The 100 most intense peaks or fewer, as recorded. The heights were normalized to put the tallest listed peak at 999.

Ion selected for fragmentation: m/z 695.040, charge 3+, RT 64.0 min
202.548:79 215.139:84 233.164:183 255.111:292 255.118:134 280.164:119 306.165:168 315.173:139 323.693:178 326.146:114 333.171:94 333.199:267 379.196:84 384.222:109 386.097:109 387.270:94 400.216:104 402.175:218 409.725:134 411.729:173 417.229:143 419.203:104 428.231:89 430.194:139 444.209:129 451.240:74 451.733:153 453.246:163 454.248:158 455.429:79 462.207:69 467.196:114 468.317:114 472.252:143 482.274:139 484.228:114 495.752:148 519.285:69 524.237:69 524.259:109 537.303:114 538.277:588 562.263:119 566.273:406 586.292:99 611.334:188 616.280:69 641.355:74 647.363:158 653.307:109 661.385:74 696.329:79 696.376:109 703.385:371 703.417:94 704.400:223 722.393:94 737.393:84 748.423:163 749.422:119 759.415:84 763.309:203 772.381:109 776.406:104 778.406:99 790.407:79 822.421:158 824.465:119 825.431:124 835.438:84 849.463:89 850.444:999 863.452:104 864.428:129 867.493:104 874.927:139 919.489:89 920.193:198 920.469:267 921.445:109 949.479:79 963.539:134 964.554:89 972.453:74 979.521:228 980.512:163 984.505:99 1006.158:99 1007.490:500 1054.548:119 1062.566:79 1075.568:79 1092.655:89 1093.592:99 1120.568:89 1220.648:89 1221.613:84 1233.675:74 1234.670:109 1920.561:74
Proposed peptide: DRFFPLSGSLIFGKQGTGR
Conf.: firm
Mods: none | Elemental formula: C95H147N27O26 | Monoisotopic mass: 2082.1011 Da | Intensity explained: 34% | Bonds covered: 9 of 18 | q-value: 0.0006 | Neutral mass: 2082.098 Da
Interpreted peaks:
  703.39 y7
  850.44 y8
  963.54 y9
  482.27 y9++
  759.42 y15++
  419.20 b3
  566.27 b4
  776.41 b6
  863.45 b7
  920.47 b8
  1007.49 b9
  1120.57 b10
  1233.68 b11
  315.17 y3-H2O
  255.11 b2-NH3
  402.18 b3-NH3
  451.73 b8-H2O++
  538.28 a4
  1234.67 b11 M+1

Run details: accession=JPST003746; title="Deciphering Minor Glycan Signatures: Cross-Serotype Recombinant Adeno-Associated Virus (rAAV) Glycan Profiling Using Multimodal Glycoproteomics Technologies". Sample details: organism: adeno-associated virus (recombinant vector); strain: AAV serotype 5; material: purified recombinant AAV vector preparation. The proteins underwent Asp-N digestion. The peptides were measured on timsTOF fleX MALDI-2.